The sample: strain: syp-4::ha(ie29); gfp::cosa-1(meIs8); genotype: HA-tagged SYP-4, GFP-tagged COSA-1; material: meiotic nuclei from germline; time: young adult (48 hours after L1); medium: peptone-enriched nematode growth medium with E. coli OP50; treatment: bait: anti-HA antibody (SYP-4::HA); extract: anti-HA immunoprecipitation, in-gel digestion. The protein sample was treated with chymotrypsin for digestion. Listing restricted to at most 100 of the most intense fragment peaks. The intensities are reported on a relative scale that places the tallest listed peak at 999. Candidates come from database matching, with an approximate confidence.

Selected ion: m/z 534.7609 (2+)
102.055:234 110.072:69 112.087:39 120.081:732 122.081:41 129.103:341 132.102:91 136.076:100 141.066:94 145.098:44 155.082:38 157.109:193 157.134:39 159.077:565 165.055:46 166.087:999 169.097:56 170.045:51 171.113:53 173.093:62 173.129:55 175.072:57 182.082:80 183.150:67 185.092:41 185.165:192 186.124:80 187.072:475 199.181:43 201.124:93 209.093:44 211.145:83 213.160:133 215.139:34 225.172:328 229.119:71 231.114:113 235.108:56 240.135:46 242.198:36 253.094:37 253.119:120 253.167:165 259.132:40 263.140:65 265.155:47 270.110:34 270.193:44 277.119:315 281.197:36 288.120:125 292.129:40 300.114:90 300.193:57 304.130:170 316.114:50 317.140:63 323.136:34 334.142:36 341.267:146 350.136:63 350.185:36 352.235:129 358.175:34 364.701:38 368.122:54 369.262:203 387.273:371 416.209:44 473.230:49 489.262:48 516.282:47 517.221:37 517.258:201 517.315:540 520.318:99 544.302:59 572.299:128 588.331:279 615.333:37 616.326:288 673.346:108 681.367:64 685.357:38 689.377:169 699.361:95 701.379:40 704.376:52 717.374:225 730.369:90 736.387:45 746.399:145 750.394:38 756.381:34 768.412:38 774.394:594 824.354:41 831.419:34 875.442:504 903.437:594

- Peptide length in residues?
  Number of residues: 9.

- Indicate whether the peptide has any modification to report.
  Yes, modified as follows: carbamidomethylation on C1.

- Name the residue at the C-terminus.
  Phenylalanine (F)

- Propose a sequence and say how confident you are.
  C(cam)RVTVTGEF (secure, 99%)

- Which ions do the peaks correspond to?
  166.087 -> y1 +F, 317.140 -> b2 +C(cam)R, 416.209 -> b3 +V, 517.258 -> b4 +T, 259.132 -> b4++, 616.326 -> b5 +V, 717.374 -> b6 +T, 774.394 -> b7 +G, 903.437 -> b8 +E, 277.119 -> y2-H2O, 334.142 -> y3-H2O, 300.114 -> b2-NH3, 699.361 -> b6-H2O, 350.185 -> b6-H2O++, 756.381 -> b7-H2O, 489.262 -> a4, 588.331 -> a5, 689.377 -> a6, 746.399 -> a7, 875.442 -> a8, 270.110 -> TGE-H2O internal, 288.120 -> TGE internal, 300.193 -> VTV internal, 102.055 -> immonium E, 112.087 -> immonium R-NH3, 120.081 -> immonium F